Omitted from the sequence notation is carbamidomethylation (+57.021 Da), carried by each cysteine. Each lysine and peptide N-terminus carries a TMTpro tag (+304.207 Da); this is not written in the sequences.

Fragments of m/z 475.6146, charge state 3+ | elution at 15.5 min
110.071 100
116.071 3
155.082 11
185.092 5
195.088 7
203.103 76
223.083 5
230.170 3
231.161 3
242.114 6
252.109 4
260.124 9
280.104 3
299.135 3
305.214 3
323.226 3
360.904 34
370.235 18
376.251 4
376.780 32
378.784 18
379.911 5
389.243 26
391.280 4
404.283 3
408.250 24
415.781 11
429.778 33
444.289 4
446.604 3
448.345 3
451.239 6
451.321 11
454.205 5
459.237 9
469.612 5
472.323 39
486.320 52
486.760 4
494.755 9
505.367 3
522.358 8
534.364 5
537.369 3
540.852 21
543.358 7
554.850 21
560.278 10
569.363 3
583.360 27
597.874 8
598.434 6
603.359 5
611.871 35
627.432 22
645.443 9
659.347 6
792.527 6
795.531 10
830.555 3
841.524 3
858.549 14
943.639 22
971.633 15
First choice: RVLGQLHGGPS (99%)
Elemental formula: C56[13C]7H106N18[15N]2O17 | Mass error: -0.0 ppm | Matched intensity: 54% | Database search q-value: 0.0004 | Peptide ends: one end was not made by the enzyme | Order not fixed by the main ion series: V2-Q5, P10-S11
Assignments: immonium H (110.071) | int(GP) (155.082) | y2-H2O (185.092) | int(HG) (195.088) | y2 (203.103) | b1^2 (231.161) | y3-H2O (242.114) | int(HGG) (252.109) | y3 (260.124) | y4-H2O (299.135) | tag ion (305.214) | b5^2 (429.778) | y5 (454.205) | precursor-H2O^3 (469.612) | b6^2 (486.320) | b2-NH3 (543.358) | b7^2 (554.850) | b8^2 (583.360) | b9-NH3^2 (603.359) | b9^2 (611.871) | a5 (830.555) | b5-NH3 (841.524) | b5 (858.549) | a6 (943.639) | b6 (971.633)

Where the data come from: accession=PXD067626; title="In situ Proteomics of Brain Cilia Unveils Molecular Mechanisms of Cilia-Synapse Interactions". Organism of origin: Mus musculus. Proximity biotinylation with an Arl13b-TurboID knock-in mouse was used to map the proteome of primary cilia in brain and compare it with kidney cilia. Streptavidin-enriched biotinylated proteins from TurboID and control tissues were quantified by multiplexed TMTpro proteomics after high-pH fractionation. Experimental condition: extract: streptavidin-enriched biotinylated proteins; fraction: fraction 5. Cleavage enzyme: trypsin. Fragment ions were generated by HCD.